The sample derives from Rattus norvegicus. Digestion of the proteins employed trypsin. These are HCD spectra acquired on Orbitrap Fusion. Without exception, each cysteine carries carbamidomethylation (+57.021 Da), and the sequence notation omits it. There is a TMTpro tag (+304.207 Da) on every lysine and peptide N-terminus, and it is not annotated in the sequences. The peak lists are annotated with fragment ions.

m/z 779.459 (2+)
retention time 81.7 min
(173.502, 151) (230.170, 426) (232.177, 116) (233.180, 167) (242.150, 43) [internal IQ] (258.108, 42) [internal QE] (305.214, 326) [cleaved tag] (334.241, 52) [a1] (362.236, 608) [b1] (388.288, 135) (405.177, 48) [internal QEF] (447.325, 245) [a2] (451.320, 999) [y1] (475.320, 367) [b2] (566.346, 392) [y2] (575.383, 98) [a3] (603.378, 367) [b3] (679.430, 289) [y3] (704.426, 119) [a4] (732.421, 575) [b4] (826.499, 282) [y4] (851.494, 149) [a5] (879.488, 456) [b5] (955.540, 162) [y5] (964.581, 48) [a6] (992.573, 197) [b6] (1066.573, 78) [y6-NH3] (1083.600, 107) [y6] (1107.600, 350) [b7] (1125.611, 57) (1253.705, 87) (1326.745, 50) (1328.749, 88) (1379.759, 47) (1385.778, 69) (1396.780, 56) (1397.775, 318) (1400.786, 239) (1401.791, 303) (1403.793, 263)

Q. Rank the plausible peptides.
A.
1) GIQEFLDK | near certain

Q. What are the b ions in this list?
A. b1, b2, b3, b4, b5, b6 and b7.